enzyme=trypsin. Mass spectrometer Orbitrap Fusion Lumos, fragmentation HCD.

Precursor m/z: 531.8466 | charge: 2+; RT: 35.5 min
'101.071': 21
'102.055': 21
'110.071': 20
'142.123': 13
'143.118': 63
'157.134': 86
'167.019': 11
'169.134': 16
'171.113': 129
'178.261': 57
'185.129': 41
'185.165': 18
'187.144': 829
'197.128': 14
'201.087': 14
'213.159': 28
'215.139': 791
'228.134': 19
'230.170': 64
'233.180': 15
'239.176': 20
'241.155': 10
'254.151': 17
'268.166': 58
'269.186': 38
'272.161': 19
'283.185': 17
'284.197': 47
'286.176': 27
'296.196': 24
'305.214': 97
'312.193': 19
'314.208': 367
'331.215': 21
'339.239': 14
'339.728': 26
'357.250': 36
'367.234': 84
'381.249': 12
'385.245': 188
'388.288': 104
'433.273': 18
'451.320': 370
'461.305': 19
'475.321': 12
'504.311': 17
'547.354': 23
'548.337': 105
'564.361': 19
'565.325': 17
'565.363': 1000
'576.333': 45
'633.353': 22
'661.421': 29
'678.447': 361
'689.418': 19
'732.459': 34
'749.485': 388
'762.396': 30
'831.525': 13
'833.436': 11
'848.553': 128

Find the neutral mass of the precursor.
It is 1061.679 Da, since (m/z − 1.00728) × 2 gives that value.

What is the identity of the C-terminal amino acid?
K (lysine).

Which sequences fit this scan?
#1 TIVAINK[+304.2071] [99%]

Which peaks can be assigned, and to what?
m/z 143.118: VA-CO internal
m/z 157.134: AI-CO internal
m/z 171.113: VA internal
m/z 185.129: AI internal
m/z 185.165: IV-CO internal
m/z 187.144: a2
m/z 197.128: b2-H2O
m/z 213.159: IV internal
m/z 215.139: b2
m/z 228.134: IN internal
m/z 284.197: IVA internal
m/z 296.196: b3-H2O
m/z 305.214: tag ion
m/z 314.208: b3
m/z 357.250: a4
m/z 367.234: b4-H2O
m/z 385.245: b4
m/z 451.320: y1
m/z 547.354: y2-H2O
m/z 548.337: y2-NH3
m/z 565.363: y2
m/z 661.421: y3-NH3
m/z 678.447: y3
m/z 732.459: y4-NH3
m/z 749.485: y4
m/z 831.525: y5-NH3
m/z 848.553: y5

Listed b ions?
b2, b3 and b4.

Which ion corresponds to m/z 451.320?
m/z 451.320 is identified as y1, representing the last residue (K), charge 1+.